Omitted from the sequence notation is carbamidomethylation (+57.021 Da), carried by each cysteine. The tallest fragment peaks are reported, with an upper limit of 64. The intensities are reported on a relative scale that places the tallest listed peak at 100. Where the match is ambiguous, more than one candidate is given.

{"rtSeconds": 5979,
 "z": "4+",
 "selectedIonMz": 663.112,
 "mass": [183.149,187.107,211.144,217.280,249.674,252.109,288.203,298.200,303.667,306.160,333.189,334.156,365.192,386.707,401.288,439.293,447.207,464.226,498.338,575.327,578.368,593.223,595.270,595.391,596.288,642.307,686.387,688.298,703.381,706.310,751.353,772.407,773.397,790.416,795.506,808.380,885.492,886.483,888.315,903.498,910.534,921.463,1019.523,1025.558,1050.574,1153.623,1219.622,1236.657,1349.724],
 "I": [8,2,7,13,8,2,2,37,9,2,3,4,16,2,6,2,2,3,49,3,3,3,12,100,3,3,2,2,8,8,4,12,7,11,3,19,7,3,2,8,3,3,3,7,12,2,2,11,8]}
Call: INHPIQSIFWIM[Oxidation]KDDSLPPLIR
Probability correct: 99%
Other contenders: none found
Modifications: oxidation on M12
Bonds covered: 15 of 21
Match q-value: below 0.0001
Protein match: phosphoenolpyruvate carboxykinase (ATP) (IGS65_001645, A0AAX1K3W5)
Residues: 362-383
Order not shown by the fragments: I1-H3, P4-I5, M12-K13, S16-L17, I21-R22
Annotation: {"183.149": "int PI-CO", "211.144": "int PI", "249.674": "y_4++", "252.109": "int NH", "288.203": "y_2", "298.200": "y_5++", "306.160": "int FW-CO", "334.156": "int FW", "365.192": "b_3", "386.707": "b_7-H2O++", "401.288": "y_3", "447.207": "int WIM[Oxidation]", "498.338": "y_4", "575.327": "b_5", "578.368": "y_5-NH3", "595.391": "y_5", "686.387": "int PIQSIF", "703.381": "b_6", "772.407": "b_7-H2O", "773.397": "b_7-NH3", "790.416": "b_7", "795.506": "y_7", "885.492": "b_8-H2O", "886.483": "b_8-NH3", "903.498": "b_8", "910.534": "y_8", "1019.523": "b_17-NH3++", "1025.558": "y_9", "1050.574": "b_9", "1219.622": "b_10-NH3", "1236.657": "b_10", "1349.724": "b_11"}

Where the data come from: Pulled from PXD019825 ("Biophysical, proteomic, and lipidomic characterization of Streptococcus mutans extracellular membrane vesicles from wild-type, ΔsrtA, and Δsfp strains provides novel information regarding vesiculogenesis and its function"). organism=Streptococcus mutans serotype C. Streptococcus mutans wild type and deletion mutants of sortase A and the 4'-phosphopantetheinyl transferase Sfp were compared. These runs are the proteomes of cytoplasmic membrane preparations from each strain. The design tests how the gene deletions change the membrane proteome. Enzyme: trypsin. Which instrument? Q Exactive HF.